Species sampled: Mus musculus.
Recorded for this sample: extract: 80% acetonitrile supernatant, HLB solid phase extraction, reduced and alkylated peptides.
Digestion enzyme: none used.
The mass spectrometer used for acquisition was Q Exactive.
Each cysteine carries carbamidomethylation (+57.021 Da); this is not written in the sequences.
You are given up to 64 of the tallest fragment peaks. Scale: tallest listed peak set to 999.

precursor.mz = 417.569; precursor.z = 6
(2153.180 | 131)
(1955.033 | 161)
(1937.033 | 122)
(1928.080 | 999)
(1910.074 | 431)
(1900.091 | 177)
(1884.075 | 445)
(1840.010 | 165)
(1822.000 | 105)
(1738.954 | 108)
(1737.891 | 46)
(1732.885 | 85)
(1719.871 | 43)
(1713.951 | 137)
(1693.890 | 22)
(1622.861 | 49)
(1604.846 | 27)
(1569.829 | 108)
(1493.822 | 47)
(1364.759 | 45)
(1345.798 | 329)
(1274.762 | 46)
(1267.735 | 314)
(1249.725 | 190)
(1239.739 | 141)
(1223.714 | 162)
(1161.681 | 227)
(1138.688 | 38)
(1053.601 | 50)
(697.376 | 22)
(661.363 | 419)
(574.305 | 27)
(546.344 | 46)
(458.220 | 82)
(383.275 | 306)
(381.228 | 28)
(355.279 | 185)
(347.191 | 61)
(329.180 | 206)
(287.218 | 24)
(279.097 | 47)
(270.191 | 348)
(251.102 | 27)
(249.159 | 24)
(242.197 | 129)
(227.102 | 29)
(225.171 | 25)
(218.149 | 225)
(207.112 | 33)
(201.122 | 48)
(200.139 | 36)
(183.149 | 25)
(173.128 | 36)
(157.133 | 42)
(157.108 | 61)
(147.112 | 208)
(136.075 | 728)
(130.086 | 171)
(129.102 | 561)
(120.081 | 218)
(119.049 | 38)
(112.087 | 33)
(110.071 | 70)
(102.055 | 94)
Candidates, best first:
1) RLIYDTKGRFAVHRITPEEAK [99%]
Modified residues: none | Calculated mass: 2499.3710 Da | Explained intensity: 69% | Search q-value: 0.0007 | Protein: Small ribosomal subunit protein eS4 (Rps4x, P62702) | Residues: 100-120 | Taxon: Mus musculus
Marked peaks: b(16) = 1928.080, immonium Y = 136.075, y(1)-H2O = 129.102, b(16)-H2O = 1910.074, b(5) = 661.363, b(2) = 270.191, b(3) = 383.275, y(2) = 218.149, immonium F = 120.081, y(1) = 147.112, y(3)-H2O = 329.180, a(3) = 355.279, a(16) = 1900.091, y(1)-NH3 = 130.086, y(16) = 1840.010, y(17) = 1955.033, b(14) = 1713.951, a(2) = 242.197, y(17)-H2O = 1937.033, y(15) = 1738.954, y(16)-H2O = 1822.000, immonium E = 102.055, y(4)-H2O = 458.220, immonium H = 110.071, y(3) = 347.191, y(2)-NH3 = 201.122, int(YD) = 279.097, y(2)-H2O = 200.139, immonium R-NH3 = 112.087, int(PE) = 227.102, int(YD-CO) = 251.102